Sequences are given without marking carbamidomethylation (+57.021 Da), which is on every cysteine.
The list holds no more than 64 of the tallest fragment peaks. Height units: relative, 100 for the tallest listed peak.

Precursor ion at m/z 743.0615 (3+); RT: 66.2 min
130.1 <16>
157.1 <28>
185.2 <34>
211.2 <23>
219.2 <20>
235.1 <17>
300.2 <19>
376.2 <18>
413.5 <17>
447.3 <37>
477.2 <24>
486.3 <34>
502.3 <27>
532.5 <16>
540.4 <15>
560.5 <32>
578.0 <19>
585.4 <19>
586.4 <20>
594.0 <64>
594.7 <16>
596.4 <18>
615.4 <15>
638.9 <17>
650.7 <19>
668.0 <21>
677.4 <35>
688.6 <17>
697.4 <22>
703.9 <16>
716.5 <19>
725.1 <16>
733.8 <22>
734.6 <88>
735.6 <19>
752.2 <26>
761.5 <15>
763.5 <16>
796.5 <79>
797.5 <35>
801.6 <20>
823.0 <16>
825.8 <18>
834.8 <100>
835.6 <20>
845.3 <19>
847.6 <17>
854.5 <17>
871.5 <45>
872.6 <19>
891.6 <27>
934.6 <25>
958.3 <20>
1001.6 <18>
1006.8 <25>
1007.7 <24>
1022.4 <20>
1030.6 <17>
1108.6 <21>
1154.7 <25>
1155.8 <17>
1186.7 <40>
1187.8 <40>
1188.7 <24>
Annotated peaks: y8 at 734.6, b8 at 796.5, b9(2+) at 447.3, b8+i at 797.5, y7 at 677.4, b11(2+) at 560.5, y10 at 934.6, b10 at 1006.8, y5 at 477.2, b7 at 697.4, y14(2+) at 668.0, y12 at 1108.6, y17(2+) at 801.6, y8+i at 735.6, y15(2+) or y8-H2O at 716.5, y9 at 847.6
Proposed peptide: RPISGDAVPLLSSSLGAEGGSTR (high)
Molecular formula: C93H159N29O34
Precursor error: +1.0 ppm
Intensity explained: 31%
Precursor neutral mass: 2226.163 Da
Residues whose order the peaks leave open: R1-D6, A17-E18, G19-R23

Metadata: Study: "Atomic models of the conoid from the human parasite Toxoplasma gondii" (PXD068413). The origin of the sample is Toxoplasma gondii. The digestion used trypsin. Acquired on Orbitrap Eclipse. Fragments were measured at unit resolution, so match them within 0.5 m/z.